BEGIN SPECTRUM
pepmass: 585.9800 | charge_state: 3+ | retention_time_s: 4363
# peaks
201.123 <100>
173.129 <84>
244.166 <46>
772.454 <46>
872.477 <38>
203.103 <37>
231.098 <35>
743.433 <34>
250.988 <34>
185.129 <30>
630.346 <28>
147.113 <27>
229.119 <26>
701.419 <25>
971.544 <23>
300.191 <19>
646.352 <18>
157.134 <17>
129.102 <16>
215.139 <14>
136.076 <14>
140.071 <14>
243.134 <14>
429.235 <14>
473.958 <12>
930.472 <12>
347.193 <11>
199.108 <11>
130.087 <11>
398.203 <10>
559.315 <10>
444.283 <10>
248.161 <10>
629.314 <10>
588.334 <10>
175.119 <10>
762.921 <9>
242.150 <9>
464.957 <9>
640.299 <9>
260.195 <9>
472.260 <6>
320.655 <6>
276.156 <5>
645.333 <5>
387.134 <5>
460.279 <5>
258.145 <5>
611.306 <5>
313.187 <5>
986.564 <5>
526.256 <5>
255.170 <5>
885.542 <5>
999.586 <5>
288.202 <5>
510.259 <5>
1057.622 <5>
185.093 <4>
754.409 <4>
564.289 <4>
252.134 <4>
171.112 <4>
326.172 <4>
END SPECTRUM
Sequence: TEPTAQQNLALQLAEK selected as M+1
Match confidence: high, 90%
Not ruled out: none in contention
Modifications: none
Molecular formula: C75H127N21O27
Monoisotopic mass: 1753.9210 Da
Intensity explained: 26%
Cleavages seen: 10 of 15
Precursor neutral mass: 1754.918 Da (M+1 peak)
Peak labels: 129.102 [y1-H2O], 130.087 [y1-NH3], 147.113 [y1], 203.103 [a2], 231.098 [b2], 258.145 [y2-H2O], 276.156 [y2], 313.187 [int ALQ], 347.193 [y3], 398.203 [int PTAQ], 460.279 [y4], 588.334 [y5], 701.419 [y6], 754.409 [y14-NH3++], 762.921 [y14++], 772.454 [y7], 885.542 [y8], 999.586 [y9]

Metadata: Source species: Homo sapiens. Sample conditions: material: erythroid cells differentiated from umbilical cord blood; fraction: SCX fraction 2; method: label-free, Q Exactive. The protease used was trypsin. Frag. method: HCD.